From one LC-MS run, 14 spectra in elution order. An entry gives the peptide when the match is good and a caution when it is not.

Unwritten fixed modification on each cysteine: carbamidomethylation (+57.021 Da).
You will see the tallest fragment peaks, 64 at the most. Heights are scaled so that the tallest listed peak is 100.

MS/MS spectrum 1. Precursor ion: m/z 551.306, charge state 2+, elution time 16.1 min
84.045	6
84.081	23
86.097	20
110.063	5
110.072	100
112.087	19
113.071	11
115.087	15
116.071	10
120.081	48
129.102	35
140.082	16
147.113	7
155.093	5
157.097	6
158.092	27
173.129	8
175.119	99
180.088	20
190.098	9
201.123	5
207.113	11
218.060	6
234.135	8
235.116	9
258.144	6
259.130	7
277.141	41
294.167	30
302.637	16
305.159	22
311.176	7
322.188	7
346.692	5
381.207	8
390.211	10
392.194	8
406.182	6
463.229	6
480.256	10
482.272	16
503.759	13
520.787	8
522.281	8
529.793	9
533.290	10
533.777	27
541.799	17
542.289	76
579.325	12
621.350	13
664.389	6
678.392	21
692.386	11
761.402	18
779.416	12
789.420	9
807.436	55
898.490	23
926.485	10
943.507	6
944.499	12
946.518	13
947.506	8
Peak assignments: 175.12 = y1 +R | 322.19 = y2 +F | 480.26 = y4 +AS | 579.33 = y5 +V | 678.39 = y6 +V | 807.44 = y7 +E | 482.27 = y8^2+ +R | 294.17 = b2 +HR | 522.28 = b4 +EV | 621.35 = b5 +V | 311.18 = b5^2+ | 692.39 = b6 +A | 346.69 = b6^2+ | 779.42 = b7 +S | 390.21 = b7^2+ | 926.49 = b8 +F | 158.09 = y1-NH3 | 305.16 = y2-NH3 | 392.19 = y3-NH3 | 463.23 = y4-NH3 | 789.42 = y7-H2O | 946.52 = y8-NH3 | 277.14 = b2-NH3 | 406.18 = b3-NH3 | 761.40 = b7-H2O | 381.21 = b7-H2O^2+ | 664.39 = a6 | 898.49 = a8 | 541.80 = precursor-H2O^2+ | 542.29 = precursor-NH3^2+ | 258.14 = int VAS | 84.05 = imm E-H2O | 110.07 = imm H | 112.09 = imm R-NH3 | 120.08 = imm F
First choice: HREVVASFR at M+1 99%
Chemical formula: C48H77N17O13
Intensity explained: 69%
Protein match: Citrate synthase (EmuJ_001028500, A0A068YK77)
Residues: 45-53
Stretches of unproven order: none

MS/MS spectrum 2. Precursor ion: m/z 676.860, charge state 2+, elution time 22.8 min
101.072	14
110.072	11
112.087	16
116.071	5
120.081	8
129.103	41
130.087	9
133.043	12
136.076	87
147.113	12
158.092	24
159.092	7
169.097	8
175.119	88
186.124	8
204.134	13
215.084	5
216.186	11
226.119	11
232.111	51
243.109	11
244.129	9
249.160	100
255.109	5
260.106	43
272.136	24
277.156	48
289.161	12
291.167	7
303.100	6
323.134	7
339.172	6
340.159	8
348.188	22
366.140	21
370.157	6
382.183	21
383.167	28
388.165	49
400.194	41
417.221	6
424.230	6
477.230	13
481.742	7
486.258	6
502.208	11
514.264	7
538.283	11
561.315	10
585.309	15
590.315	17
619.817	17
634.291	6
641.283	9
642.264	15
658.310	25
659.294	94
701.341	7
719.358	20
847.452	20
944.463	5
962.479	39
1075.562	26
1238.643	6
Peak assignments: 147.11 = y1 +K | 204.13 = y2 +G | 291.17 = y3 +S | 348.19 = y4 +G | 477.23 = y5 +E | 590.32 = y6 +L | 719.36 = y7 +E | 847.45 = y8 +K | 424.23 = y8^2+ | 962.48 = y9 +D | 481.74 = y9^2+ | 1075.56 = y10 +I | 538.28 = y10^2+ | 619.82 = y11^2+ +Y | 277.16 = b2 +IY | 129.10 = y1-H2O | 130.09 = y1-NH3 | 186.12 = y2-H2O | 701.34 = y7-H2O | 944.46 = y9-H2O | 249.16 = a2 | 486.26 = int IDKE | 136.08 = imm Y
First choice: IYIDKELEGSGK at M+1 99%
Chemical formula: C60H98N14O21
Intensity explained: 41%
Protein match: CLIP associating protein 1 (EmuJ_000910700, A0A068YGV2)
Residues: 1134-1145
Stretches of unproven order: none

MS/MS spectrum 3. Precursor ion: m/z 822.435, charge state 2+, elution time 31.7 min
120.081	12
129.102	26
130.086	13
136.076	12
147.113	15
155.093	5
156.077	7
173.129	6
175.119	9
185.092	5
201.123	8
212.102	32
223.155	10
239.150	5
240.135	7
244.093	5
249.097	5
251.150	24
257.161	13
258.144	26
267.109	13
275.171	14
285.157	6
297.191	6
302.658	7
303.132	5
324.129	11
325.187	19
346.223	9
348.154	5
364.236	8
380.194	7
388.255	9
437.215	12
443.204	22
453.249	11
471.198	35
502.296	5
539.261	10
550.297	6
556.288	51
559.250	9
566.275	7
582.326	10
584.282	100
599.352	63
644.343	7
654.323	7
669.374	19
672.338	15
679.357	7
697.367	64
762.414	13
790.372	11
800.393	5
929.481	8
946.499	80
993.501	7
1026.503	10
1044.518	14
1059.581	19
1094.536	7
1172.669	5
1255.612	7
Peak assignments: 147.11 = y1 +K | 275.17 = y2 +Q | 388.26 = y3 +I | 502.30 = y4 +N | 599.35 = y5 +P | 762.41 = y6 +Y | 946.50 = y8 +PS | 1059.58 = y9 +I | 1172.67 = y10 +L | 471.20 = b4 | 584.28 = b5 +L | 697.37 = b6 +I | 1044.52 = b9 +PSY | 1255.61 = b11 +PN | 129.10 = y1-H2O | 130.09 = y1-NH3 | 257.16 = y2-H2O | 258.14 = y2-NH3 | 582.33 = y5-NH3 | 929.48 = y8-NH3 | 566.28 = b5-H2O | 679.36 = b6-H2O | 1026.50 = b9-H2O | 443.20 = a4 | 556.29 = a5 | 669.37 = a6 | 185.09 = int PS | 212.10 = int PN | 223.16 = int HL-CO | 249.10 = int EH-H2O | 251.15 = int HL | 267.11 = int EH | 324.13 = int GEH | 325.19 = int PNI | 348.15 = int PSY | 364.24 = int HLI | 380.19 = int EHL | 437.22 = int GEHL | 453.25 = int PNIQ | 559.25 = int PSYPN | 672.34 = int PSYPNI | 120.08 = imm F | 136.08 = imm Y
First choice: FGEHLIPSYPNIQK at M+1 99%
Chemical formula: C77H115N19O21
Intensity explained: 86%
Protein match: Cullin associated NEDD8 dissociated protein 1 (EmuJ_000360900, A0A068XWA3)
Residues: 137-150
Stretches of unproven order: F1-H4, P7-S8

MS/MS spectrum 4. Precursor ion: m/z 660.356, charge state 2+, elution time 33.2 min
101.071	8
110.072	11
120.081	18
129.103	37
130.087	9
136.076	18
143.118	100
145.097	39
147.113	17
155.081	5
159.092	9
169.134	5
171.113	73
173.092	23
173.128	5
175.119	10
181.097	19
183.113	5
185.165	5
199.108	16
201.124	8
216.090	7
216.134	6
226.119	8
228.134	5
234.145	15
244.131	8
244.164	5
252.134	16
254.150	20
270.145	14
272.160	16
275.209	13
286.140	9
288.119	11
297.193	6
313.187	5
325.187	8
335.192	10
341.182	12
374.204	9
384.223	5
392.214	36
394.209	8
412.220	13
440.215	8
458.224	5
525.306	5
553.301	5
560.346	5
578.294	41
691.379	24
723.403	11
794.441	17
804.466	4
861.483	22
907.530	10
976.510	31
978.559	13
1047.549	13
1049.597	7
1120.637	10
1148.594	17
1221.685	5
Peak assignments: 147.11 = y1 +K | 234.15 = y2 +S | 335.19 = y3 +T | 392.21 = y4 +G | 578.29 = y5 +W | 691.38 = y6 +L | 804.47 = y7 +L | 861.48 = y8 +G | 976.51 = y9 +D | 1047.55 = y10 +A | 1148.59 = y11 +T | 171.11 = b2 +AV | 272.16 = b3 +T | 458.22 = b5 +AD | 129.10 = y1-H2O | 130.09 = y1-NH3 | 216.13 = y2-H2O | 374.20 = y4-H2O | 254.15 = b3-H2O | 325.19 = b4-H2O | 440.22 = b5-H2O | 723.40 = b8-H2O | 143.12 = a2 | 244.16 = a3 | 145.10 = int TA-CO | 155.08 = int TA-H2O | 173.09 = int TA | 173.13 = int VT-CO | 183.11 = int VT-H2O | 201.12 = int VT | 286.14 = int DGL | 288.12 = int TAD | 159.09 = imm W
First choice: AVTADGLLWGTSK at M+1 99%
Chemical formula: C59H95N15O19
Intensity explained: 68%
Protein match: Elongation factor 1 delta (EmuJ_000517100, A0A068Y6R4)
Residues: 189-201
Stretches of unproven order: A1-V2

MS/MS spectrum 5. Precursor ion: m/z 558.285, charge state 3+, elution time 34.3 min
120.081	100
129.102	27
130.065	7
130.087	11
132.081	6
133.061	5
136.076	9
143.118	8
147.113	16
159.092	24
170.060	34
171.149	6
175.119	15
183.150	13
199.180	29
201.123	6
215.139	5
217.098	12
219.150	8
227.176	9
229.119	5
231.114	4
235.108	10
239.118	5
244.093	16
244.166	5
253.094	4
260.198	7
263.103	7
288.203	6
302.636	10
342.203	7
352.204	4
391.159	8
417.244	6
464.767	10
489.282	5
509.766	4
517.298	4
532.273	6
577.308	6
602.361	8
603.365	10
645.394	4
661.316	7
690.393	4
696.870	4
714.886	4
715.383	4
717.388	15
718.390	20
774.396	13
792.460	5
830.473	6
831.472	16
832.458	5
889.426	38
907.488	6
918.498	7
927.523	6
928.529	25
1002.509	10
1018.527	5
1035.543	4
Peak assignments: 147.11 = y1 +K | 260.20 = y2 +L | 517.30 = y4 +QE | 645.39 = y5 +K | 792.46 = y6 +F | 907.49 = y7 +D | 1035.54 = y8 +Q | 263.10 = b2 +FD | 391.16 = b3 +Q | 129.10 = y1-H2O | 130.09 = y1-NH3 | 1018.53 = y8-NH3 | 509.77 = y8-NH3^2+ | 696.87 = y11-NH3^2+ | 235.11 = a2 | 120.08 = imm F
First choice: FDQFVQDFKQELK at M+1 99%
Chemical formula: C78H114N18O23
Intensity explained: 31%
Protein match: Protein TFG (A0A068Y6Q3)
Residues: 139-151
Stretches of unproven order: F1-D2, F4-V5, Q10-E11

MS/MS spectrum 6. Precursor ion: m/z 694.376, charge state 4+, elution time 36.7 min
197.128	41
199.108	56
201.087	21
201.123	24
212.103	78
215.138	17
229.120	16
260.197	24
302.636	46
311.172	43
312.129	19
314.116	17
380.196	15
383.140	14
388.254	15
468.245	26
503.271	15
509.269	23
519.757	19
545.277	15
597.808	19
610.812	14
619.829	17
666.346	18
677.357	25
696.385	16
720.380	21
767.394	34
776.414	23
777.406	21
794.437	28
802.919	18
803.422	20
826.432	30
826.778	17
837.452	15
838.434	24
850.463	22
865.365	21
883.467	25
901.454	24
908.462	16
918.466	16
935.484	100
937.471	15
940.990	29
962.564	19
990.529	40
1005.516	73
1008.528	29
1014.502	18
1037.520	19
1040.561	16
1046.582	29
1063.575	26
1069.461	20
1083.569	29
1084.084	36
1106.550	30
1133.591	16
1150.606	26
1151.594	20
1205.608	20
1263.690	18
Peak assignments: 260.20 = y2 +IK | 388.25 = y3 +Q | 666.35 = y5 +YD | 767.39 = y6 +T | 838.43 = y7 +A | 935.48 = y8 +P | 468.25 = y8^2+ | 1063.58 = y9 +K | 1150.61 = y10 +S | 1263.69 = y11 +L | 696.39 = y12^2+ +K | 776.41 = y13^2+ +C | 883.47 = y15^2+ +LT | 940.99 = y16^2+ +D | 990.53 = y17^2+ +V | 1083.57 = y19^2+ +SV | 619.83 = y22^4+ +PNV | 197.13 = b2 +VP | 509.27 = b5 +TPN | 794.44 = b8 +VSV | 1008.53 = b10 +VD | 918.47 = y8-NH3 | 1133.59 = y10-NH3 | 677.36 = b7-H2O | 777.41 = b8-NH3 | 803.42 = b15-H2O^2+ | 199.11 = int PT | 201.12 = int LS | 212.10 = int PN | 215.14 = int LT | 229.12 = int DL | 311.17 = int PNV
First choice: VPTPNVSVVDLTCKLSKPATYDQIK at M+1 99%
Chemical formula: C123H205N31O39S
Intensity explained: 57%
Stretches of unproven order: V1-P2, P4-N5, S7-V8, L11-T12, Y21-D22, I24-K25

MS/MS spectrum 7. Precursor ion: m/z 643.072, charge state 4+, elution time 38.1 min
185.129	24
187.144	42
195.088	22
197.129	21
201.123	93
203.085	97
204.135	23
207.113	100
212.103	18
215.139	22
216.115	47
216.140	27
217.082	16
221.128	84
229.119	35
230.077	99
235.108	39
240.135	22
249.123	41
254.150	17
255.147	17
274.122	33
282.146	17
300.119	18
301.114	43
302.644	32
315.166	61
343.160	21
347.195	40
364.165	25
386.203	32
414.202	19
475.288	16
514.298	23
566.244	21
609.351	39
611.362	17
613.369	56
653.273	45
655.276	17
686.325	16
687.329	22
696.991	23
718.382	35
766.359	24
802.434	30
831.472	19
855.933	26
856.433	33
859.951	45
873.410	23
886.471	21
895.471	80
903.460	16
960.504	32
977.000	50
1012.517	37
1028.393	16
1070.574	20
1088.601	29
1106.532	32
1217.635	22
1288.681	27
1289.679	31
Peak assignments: 347.20 = y3 +AEK | 475.29 = y4 +K | 221.13 = y5^3+ +W | 718.38 = y6 +G | 240.14 = y6^3+ | 831.47 = y7 +L | 960.50 = y8 +E | 1088.60 = y9 +K | 1217.64 = y10 +E | 1288.68 = y11 +A | 802.43 = y14^2+ +TTL | 859.95 = y15^2+ +D | 895.47 = y16^2+ +A | 977.00 = y17^2+ +Y | 1012.52 = y18^2+ +A | 230.08 = b3 +GGD | 343.16 = b4 +I | 414.20 = b5 +A | 886.47 = y16-H2O^2+ | 315.17 = a4 | 386.20 = a5 | 274.12 = int AMA | 1289.68 = y11 isotope
First choice: GGDIAMAYADTTLAEKELGWKAEK at M+1 99%
Chemical formula: C113H178N28O38S
Intensity explained: 40%
Protein match: UDP-glucose 4-epimerase (EmuJ_000984800, A0A068YIL7)
Residues: 300-323
Stretches of unproven order: G1-D3, T11-L13, A22-K24

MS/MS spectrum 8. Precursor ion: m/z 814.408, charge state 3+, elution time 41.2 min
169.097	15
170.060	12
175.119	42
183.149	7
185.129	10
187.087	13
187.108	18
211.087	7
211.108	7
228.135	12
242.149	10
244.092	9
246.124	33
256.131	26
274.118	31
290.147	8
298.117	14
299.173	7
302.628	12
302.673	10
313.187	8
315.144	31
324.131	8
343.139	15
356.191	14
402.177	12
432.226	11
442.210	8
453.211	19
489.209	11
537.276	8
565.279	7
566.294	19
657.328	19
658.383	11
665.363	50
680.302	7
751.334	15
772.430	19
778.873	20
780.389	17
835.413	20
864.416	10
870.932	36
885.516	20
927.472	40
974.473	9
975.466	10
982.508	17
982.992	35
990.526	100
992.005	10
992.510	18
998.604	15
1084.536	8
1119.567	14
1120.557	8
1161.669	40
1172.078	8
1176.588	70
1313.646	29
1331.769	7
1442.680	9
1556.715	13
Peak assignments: 175.12 = y1 +R | 290.15 = y2 +D | 453.21 = y3 +Y | 566.29 = y4 +L | 665.36 = y5 +V | 780.39 = y6 +D | 990.53 = y8 +PL | 1119.57 = y9 +E | 1176.59 = y10 +G | 1313.65 = y11 +H | 657.33 = y11^2+ | 1442.68 = y12 +E | 778.87 = y13^2+ +N | 835.41 = y14^2+ +L | 870.93 = y15^2+ +A | 927.47 = y16^2+ +I | 1084.54 = y18^2+ +WQ | 187.11 = b2 +VS | 982.99 = y17-NH3^2+ | 169.10 = b2-H2O | 256.13 = b3-H2O | 442.21 = b4-H2O | 982.51 = b9-NH3 | 185.13 = int IA | 228.14 = int LN | 242.15 = int QI | 244.09 = int NE | 246.12 = int SW-CO | 274.12 = int SW | 299.17 = int ALN | 313.19 = int QIA | 315.14 = int WQ | 324.13 = int EHG | 402.18 = int SWQ | 489.21 = int SSWQ
First choice: VSSWQIALNEHGEPLDVLYDR 99%
Chemical formula: C109H165N29O35
Intensity explained: 70%
Protein match: Enoyl-[acyl-carrier-protein] reductase, mitochondrial (EmuJ_000727100, A0A068Y8Y4)
Residues: 20-40
Stretches of unproven order: V1-S2, W4-Q5, P14-L15

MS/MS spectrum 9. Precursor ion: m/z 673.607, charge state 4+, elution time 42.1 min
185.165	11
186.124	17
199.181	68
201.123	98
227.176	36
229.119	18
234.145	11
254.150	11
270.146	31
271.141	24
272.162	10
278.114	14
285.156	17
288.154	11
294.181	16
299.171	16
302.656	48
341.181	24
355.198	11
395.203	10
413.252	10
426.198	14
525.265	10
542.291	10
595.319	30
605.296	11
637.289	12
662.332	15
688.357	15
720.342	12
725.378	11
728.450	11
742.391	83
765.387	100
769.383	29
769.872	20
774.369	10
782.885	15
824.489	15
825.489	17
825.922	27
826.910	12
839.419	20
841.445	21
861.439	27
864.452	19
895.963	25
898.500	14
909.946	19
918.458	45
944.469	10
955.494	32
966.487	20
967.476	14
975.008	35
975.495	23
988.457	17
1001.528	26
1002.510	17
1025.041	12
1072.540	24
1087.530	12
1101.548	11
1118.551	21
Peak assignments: 234.15 = y2 +SK | 765.39 = y6 | 864.45 = y7 +V | 1001.53 = y8 +H | 1072.54 = y9 +A | 662.33 = y11^2+ +NH | 769.38 = y13^2+ +VD | 825.92 = y14^2+ +L | 861.44 = y15^2+ +A | 918.46 = y16^2+ +N | 975.01 = y17^2+ +I | 201.12 = b2 +SL | 288.15 = b3 +S | 909.95 = y16-NH3^2+ | 966.49 = y17-NH3^2+ | 1101.55 = y20-NH3^2+ | 270.15 = b3-H2O | 341.18 = b4-H2O | 725.38 = b8-NH3 | 254.15 = int LSA-H2O | 271.14 = int GNV | 272.16 = int LSA | 285.16 = int LGN | 299.17 = int INA
First choice: SLSALGNVINALVDNHAHVPYRDSK at M+1 95%
Chemical formula: C117H188N36O37
Intensity explained: 45%
Protein match: Kinesin-like protein (EmuJ_001025000, A0A068YK45)
Residues: 256-280
Stretches of unproven order: S1-L2, A4-V8, V13-D14, N15-H16, P20-D23, S24-K25

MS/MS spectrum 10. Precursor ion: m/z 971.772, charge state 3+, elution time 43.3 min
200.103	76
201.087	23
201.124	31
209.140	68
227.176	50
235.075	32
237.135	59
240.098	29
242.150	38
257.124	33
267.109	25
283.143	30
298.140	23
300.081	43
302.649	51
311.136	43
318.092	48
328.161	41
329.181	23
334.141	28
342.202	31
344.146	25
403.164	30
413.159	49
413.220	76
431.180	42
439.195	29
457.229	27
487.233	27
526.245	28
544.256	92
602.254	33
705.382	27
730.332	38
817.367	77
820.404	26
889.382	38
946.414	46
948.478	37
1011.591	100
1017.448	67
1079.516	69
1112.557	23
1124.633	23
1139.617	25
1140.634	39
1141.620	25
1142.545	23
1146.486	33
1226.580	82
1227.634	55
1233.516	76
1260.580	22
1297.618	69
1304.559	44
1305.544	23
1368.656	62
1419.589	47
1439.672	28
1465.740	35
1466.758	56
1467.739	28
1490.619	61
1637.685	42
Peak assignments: 413.22 = y3 +HEK | 730.33 = y5 +WM | 817.37 = y6 +S | 946.41 = y7 +E | 1017.45 = y8 +A | 1146.49 = y9 +E | 1233.52 = y10 +S | 1304.56 = y11 +A | 1419.59 = y12 +D | 1490.62 = y13 +A | 1637.69 = y14 +F | 227.18 = b2 +LL | 342.20 = b3 +D | 457.23 = b4 +D | 544.26 = b5 +S | 1112.56 = b10 | 526.25 = b5-H2O | 300.08 = int DDS-H2O | 318.09 = int DDS | 328.16 = int QAQ | 329.18 = int SLQ | 334.14 = int FAD | 344.15 = int LDD | 403.16 = int ESW | 439.20 = int QYF
First choice: LLDDSLQAQQYFADASEAESWMHEK at M+1 98%
Chemical formula: C127H186N32O45S
Intensity explained: 41%
Protein match: Spectrin alpha actinin (EmuJ_000151600, A0A087VZH0)
Residues: 901-925
Stretches of unproven order: L6-Q10, W21-M22, H23-K25

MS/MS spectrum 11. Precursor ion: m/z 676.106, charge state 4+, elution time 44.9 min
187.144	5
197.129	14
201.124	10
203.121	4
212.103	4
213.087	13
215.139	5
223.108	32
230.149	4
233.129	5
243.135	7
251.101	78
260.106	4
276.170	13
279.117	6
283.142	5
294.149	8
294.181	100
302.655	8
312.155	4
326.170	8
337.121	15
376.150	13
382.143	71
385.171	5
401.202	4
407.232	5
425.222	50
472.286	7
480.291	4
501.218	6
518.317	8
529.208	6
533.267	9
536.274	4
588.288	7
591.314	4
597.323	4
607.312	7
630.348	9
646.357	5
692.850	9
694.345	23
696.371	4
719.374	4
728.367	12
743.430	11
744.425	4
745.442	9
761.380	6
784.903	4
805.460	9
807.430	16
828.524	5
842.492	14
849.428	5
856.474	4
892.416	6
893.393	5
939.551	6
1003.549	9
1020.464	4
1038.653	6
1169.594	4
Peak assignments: 294.15 = y2 +M[+15.9949]K | 407.23 = y3 +I | 536.27 = y4 +E | 607.31 = y5 +A | 694.35 = y6 +S | 807.43 = y7 +I | 1003.55 = y9 +PV | 480.29 = b4 | 805.46 = b7 +PDL | 692.85 = b12^2+ | 728.37 = b13^2+ +A | 784.90 = b14^2+ +L | 849.43 = b15^2+ +E | 230.15 = y2-CH4SO | 630.35 = y6-CH4SO | 743.43 = y7-CH4SO | 939.55 = y9-CH4SO
First choice: KHTLPDLPYDFGALEPVISAEIM[+15.9949]K at M+1 99%
Chemical formula: C124H194N28O37S
Intensity explained: 19%
Protein match: Superoxide dismutase (A0A068Y602)
Residues: 25-48
Stretches of unproven order: K1-L4, P5-L7, P8-G12, P16-V17, M23-K24

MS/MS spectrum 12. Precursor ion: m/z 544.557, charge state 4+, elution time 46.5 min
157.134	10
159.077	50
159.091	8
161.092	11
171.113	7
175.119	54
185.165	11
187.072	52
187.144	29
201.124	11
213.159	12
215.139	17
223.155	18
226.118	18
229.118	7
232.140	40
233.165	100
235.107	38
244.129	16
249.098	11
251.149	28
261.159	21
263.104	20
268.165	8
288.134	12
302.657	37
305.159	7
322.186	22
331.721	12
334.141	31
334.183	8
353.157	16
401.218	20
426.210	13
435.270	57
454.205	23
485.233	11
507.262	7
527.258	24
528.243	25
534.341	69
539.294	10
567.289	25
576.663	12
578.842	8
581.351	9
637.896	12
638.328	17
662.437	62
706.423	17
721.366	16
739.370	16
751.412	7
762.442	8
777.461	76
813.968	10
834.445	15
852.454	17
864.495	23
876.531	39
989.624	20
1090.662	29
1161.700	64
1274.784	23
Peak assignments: 175.12 = y1 +R | 322.19 = y2 +F | 435.27 = y3 +L | 534.34 = y4 +V | 662.44 = y5 +K | 331.72 = y5^2+ | 777.46 = y6 +D | 876.53 = y7 +V | 989.62 = y8 +L | 1090.66 = y9 +T | 1161.70 = y10 +A | 581.35 = y10^2+ | 1274.78 = y11 +L | 637.90 = y11^2+ | 706.42 = y12^2+ +H | 813.97 = y14^2+ +SQ | 864.50 = y15^2+ +T | 576.66 = y15^3+ | 187.07 = b2 +AD | 334.14 = b3 +F | 507.26 = b9^2+ | 305.16 = y2-NH3 | 159.08 = a2 | 185.17 = int LV-CO | 187.14 = int IT-CO | 213.16 = int LV | 215.14 = int IT | 223.16 = int HL-CO | 233.17 = int FI-CO | 235.11 = int DF-CO | 244.13 = int DK | 251.15 = int HL | 261.16 = int FI | 263.10 = int DF | 353.16 = int SQH | 454.21 = int TSQH
First choice: ADFITSQHLATLVDKVLFR at M+1 99%
Chemical formula: C100H160N26O28
Intensity explained: 72%
Protein match: Expressed conserved protein (EmuJ_000765700, A0A068Y6F3)
Residues: 300-318
Stretches of unproven order: A1-D2, S6-Q7

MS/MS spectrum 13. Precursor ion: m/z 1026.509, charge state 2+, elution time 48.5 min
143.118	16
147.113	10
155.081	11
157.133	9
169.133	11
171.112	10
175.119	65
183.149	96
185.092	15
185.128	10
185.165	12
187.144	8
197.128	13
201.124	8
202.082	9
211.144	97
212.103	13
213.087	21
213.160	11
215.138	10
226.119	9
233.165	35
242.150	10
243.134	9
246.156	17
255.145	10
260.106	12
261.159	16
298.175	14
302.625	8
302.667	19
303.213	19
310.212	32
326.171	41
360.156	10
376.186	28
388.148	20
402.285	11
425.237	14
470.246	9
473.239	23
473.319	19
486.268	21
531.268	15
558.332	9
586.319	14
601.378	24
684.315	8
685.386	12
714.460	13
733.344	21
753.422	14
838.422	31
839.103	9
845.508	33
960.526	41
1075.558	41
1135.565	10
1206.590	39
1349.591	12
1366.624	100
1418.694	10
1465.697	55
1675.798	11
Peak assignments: 175.12 = y1 +R | 303.21 = y2 +K | 402.29 = y3 +V | 473.32 = y4 +A | 601.38 = y5 +Q | 714.46 = y6 +I | 845.51 = y7 +M | 960.53 = y8 +D | 1075.56 = y9 +D | 1206.59 = y10 +M | 1366.62 = y11 +C | 1465.70 = y12 +V | 733.34 = y12^2+ | 838.42 = y14^2+ +PI | 261.16 = b2 +LF | 376.19 = b3 +D | 473.24 = b4 +P | 586.32 = b5 +I | 685.39 = b6 +V | 1349.59 = y11-NH3 | 233.17 = a2 | 558.33 = a5 | 143.12 = int AV-CO | 171.11 = int AV | 183.15 = int PI-CO | 185.09 = int DP-CO | 185.17 = int IV-CO | 211.14 = int PI | 213.09 = int DP | 213.16 = int IV | 242.15 = int IQ | 260.11 = int VC | 310.21 = int PIV | 326.17 = int DPI | 360.16 = int FDP | 425.24 = int DPIV | 470.25 = int PIVC
First choice: LFDPIVCMDDMIQAVKR at M+1 99%
Chemical formula: C89H147N23O26S3
Intensity explained: 77%
Protein match: vesicle-fusing ATPase (EmuJ_000486200, A0A068XZF4)
Residues: 397-413
Stretches of unproven order: L1-F2

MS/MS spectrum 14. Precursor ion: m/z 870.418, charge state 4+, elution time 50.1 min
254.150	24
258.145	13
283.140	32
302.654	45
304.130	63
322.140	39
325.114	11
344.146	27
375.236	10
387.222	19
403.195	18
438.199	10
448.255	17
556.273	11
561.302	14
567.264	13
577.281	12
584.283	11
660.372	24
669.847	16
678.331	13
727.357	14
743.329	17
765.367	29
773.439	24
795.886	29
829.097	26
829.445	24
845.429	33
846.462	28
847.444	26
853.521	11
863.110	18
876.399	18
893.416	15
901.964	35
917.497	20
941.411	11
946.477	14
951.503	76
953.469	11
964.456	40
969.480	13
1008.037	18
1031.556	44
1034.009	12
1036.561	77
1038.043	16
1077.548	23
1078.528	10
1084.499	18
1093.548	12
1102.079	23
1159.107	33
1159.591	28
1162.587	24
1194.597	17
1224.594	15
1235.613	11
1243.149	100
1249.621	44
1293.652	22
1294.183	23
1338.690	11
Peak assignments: 577.28 = y5 | 678.33 = y6 +T | 765.37 = y7 +S | 893.42 = y8 +Q | 964.46 = y9 +A | 1077.55 = y10 +I | 1224.59 = y11 +F | 847.44 = y15^2+ | 969.48 = y17^2+ +ED | 1034.01 = y18^2+ +E | 953.47 = b8 | 1084.50 = b9 +M | 258.15 = y2-H2O | 876.40 = y8-NH3 | 254.15 = b3-H2O | 941.41 = b16-NH3^2+
First choice: LSAPFHNWMQQ[+0.9840]AEEDLLDKFIAQSTSDVEK 35%; or LSAPFHNWMQ[+0.9840]QAEEDLLDKFIAQSTSDVEK 35%; or LSAPFHNWMQQAEEDLLDKFIAQSTSDVEK at M+1 20%
Either deamidation, or the instrument picked a heavier isotope.
Protein match: Alpha actinin sarcomeric (EmuJ_000856100, A0A068Y8Y2)
Residues: 530-559

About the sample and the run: Origin (species): Echinococcus multilocularis. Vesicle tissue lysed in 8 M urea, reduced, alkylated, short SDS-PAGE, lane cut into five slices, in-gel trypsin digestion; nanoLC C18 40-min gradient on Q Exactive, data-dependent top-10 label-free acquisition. Sample conditions: material: metacestode vesicle tissue; method: nanoLC C18, Q Exactive, data-dependent label-free. The protease here was trypsin. Fragmentation was done with HCD.